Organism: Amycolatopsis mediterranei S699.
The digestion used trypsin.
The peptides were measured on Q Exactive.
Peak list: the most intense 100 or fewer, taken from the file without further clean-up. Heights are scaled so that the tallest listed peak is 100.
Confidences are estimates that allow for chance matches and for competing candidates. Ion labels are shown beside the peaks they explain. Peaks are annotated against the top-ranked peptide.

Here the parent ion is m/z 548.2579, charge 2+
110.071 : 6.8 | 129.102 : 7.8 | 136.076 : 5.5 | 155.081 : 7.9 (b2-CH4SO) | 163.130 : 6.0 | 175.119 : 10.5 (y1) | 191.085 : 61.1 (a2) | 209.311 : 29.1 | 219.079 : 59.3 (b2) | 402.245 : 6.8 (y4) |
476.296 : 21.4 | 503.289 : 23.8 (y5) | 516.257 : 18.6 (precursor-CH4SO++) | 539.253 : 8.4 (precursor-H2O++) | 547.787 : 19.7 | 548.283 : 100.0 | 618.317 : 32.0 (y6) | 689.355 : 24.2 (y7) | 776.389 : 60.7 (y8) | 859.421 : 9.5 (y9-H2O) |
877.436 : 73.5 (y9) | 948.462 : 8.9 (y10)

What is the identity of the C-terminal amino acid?
R = arginine.

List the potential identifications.
M[Oxidation]ATSADTGAVR (99%)

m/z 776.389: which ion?
Peak at m/z 776.389, assigned y8: the last 8 residues (SADTGAVR), charge 1+.

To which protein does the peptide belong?
Dihydroxy-acid dehydratase (ilvD, A0A9R0U763), residues 600 to 610.

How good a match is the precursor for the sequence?
The calculated value is m/z 548.2586, and the resulting error is -1.3 ppm.